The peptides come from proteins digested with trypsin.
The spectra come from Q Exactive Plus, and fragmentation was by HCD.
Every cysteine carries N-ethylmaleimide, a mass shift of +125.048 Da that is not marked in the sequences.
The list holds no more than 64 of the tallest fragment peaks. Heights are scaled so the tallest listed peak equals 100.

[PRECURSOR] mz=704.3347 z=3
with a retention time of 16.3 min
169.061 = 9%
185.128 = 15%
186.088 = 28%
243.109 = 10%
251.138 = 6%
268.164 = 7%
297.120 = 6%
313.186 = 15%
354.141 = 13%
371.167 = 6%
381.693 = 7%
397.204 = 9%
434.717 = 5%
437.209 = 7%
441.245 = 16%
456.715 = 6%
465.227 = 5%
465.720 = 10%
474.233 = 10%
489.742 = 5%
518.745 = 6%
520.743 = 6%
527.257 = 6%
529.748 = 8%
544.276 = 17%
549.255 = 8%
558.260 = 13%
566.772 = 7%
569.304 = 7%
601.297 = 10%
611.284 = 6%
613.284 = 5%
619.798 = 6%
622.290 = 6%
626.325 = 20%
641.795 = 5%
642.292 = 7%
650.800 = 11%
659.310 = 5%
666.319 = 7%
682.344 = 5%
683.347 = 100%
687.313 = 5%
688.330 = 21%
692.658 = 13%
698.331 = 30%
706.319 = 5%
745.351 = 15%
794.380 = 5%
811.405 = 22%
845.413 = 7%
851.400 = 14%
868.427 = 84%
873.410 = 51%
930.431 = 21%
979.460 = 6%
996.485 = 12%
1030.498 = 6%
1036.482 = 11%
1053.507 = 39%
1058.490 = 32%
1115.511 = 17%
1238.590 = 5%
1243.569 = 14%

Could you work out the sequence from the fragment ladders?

At charge 3+, a precursor m/z of 704.3347 gives a neutral mass of 2109.982 Da.

Series: y; read from: C-terminus; start: water plus a proton (19.018):
y1 185.128: +166.110 = R(+10.01)
y2 313.186: +128.058 = Q
y3 441.245: +128.059 = Q
y4 569.304: +128.059 = Q
y5 626.325: +57.021 = G
y6 683.347: +57.022 = G
y7 811.405: +128.058 = Q
y8 868.427: +57.022 = G
y9 996.485: +128.058 = Q
y10 1053.507: +57.022 = G
y12 1238.590: +185.083 = a gap that may be A + N, or G + Q (this step gives no order)
From the last y ion to the whole peptide (MH+): 872.40 = an unresolved gap

Series: b; read from: N-terminus; start: a proton (1.007):
b(n) 268.164: +267.157 = an unresolved gap
b(n) 397.204: +129.040 = E
b(n) 544.276: +147.072 = F
b(n) 601.297: +57.021 = G
b(n) 688.330: +87.033 = S
b(n) 745.351: +57.021 = G
b(n) 873.410: +128.059 = Q
b(n) 930.431: +57.021 = G
b(n) 1058.490: +128.059 = Q
b(n) 1115.511: +57.021 = G
b(n) 1243.569: +128.058 = Q

These singly charged ions give only part of the sequence: <gap 267.157>EFGSGQGQGQGQGGQQQR[+10.0083].

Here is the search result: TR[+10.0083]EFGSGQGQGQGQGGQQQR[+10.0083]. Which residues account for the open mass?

The gap of 267.157 is TR[+10.0083], calculated 267.157.
Calculated mass 2109.980 Da; observed 2109.982 Da.

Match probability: 99%
Peak identities:
185.128 → y1
186.088 → internal GQ
243.109 → internal GQG
251.138 → b2-NH3
268.164 → b2
313.186 → y2
371.167 → internal GQGQ
397.204 → b3
434.717 → y8++
437.209 → b8++
441.245 → y3
456.715 → b9-H2O++
465.720 → b9++
518.745 → y10-NH3++
520.743 → b10-H2O++
527.257 → y10++
529.748 → b10++
544.276 → b4
549.255 → b11-H2O++
558.260 → b11++
569.304 → y4
601.297 → b5
611.284 → y12-NH3++
613.284 → b12-H2O++
619.798 → y12++
622.290 → b12++
626.325 → y5
641.795 → b13-H2O++
642.292 → b13-NH3++
650.800 → b13++
666.319 → y6-NH3
683.347 → y6
688.330 → b6
698.331 → parent-H2O+++
706.319 → b14-NH3++
745.351 → b7
794.380 → y7-NH3
811.405 → y7
845.413 → a8
851.400 → y8-NH3
868.427 → y8
873.410 → b8
930.431 → b9
979.460 → y9-NH3
996.485 → y9
1030.498 → a10
1036.482 → y10-NH3
1053.507 → y10
1058.490 → b10
1115.511 → b11
1238.590 → y12
1243.569 → b12